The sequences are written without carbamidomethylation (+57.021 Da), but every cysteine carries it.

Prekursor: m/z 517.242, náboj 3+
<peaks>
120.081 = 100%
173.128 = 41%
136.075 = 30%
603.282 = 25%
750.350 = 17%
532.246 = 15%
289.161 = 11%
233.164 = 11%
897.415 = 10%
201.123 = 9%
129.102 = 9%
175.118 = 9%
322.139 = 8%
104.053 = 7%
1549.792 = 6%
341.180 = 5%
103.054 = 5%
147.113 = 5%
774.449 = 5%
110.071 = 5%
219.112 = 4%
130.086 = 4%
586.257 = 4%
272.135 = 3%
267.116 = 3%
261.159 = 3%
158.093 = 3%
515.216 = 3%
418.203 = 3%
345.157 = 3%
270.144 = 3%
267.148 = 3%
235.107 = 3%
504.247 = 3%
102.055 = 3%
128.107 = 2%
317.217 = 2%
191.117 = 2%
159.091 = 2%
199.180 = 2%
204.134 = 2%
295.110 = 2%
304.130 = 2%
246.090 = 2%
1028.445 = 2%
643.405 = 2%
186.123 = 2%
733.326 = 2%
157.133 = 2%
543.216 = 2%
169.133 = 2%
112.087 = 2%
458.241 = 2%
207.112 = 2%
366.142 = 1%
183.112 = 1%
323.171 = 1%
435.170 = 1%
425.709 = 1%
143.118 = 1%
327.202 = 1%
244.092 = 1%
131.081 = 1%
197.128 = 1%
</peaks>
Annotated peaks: 175.118 [y1], 289.161 [y2], 418.203 [y3], 532.246 [y4], 603.282 [y5], 750.350 [y6], 897.415 [y7], 201.123 [b2], 158.093 [y1-NH3], 272.135 [y2-NH3], 515.216 [y4-NH3], 586.257 [y5-NH3], 733.326 [y6-NH3], 183.112 [b2-H2O], 270.144 [b3-H2O], 341.180 [b4-H2O], 504.247 [b5-H2O], 173.128 [a2], 191.117 [internal FA-CO], 207.112 [internal AY-CO], 219.112 [internal FA], 235.107 [internal AY], 244.092 [internal NE], 267.116 [internal YM-CO], 295.110 [internal YM], 304.130 [internal SAY-H2O], 322.139 [internal SAY], 102.055 [imm. E], 104.053 [imm. M], 112.087 [imm. R-NH3], 120.081 [imm. F], 136.075 [imm. Y]
ID: SLSAYMFFANENR (0.99)
PTMs: none
Theoretical neutral mass: 1548.7031 Da
Intensity explained: 78%
From protein: High-mobility group nucleosome-binding protein (DASC09_008580, A0AAV5QFM2)
Stretches of unproven order: S1-L2, S3-M6

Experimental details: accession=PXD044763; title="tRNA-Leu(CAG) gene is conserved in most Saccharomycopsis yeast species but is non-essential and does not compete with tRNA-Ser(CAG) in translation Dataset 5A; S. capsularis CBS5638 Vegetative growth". Species: Saccharomycopsis capsularis. Sample details: strain: CBS5638; material: cells; time: 3 days (vegetative growth); medium: YPD agar. The proteins had been digested by trypsin. Measured on Q Exactive. Peaks come from MaxQuant's processed lists, in which most multiply charged fragments are given as 1+.